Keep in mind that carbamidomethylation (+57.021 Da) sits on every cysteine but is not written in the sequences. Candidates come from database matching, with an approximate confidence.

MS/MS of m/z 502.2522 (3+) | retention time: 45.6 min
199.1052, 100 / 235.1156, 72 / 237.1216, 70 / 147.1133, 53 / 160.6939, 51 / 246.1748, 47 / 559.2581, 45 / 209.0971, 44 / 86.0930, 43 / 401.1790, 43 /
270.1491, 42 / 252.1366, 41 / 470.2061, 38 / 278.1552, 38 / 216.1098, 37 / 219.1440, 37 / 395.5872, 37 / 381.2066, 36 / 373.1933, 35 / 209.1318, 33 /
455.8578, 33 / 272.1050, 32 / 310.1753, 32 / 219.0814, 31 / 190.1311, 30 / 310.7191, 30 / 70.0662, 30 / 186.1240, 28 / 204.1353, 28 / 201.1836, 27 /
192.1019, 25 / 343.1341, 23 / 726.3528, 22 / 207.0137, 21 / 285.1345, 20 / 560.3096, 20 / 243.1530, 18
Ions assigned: {"147.1133": "y1+ +K", "310.1753": "y2+ +Y", "381.2066": "y3+ +A", "199.1052": "b2+ +PT", "270.1491": "b3+ +A", "401.1790": "b4+ +M", "559.2581": "b6+ +SA", "252.1366": "b3-H2O+", "470.2061": "b5-H2O+", "70.0662": "imm(P)"}
Leading candidate: PTAMSALSDLHAYK (99%)
Modifications: none
Calculated mass: 1503.7392 Da
Precursor mass error: -2.9 ppm
Explained intensity: 33%
Bond coverage: 7 of 13
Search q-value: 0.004
Cleavage: one end was not made by the enzyme

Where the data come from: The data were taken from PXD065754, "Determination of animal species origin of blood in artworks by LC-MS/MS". Sample conditions: extract: tryptic peptide digest. Protein digestion was performed with trypsin. Instrument used: timsTOF HT.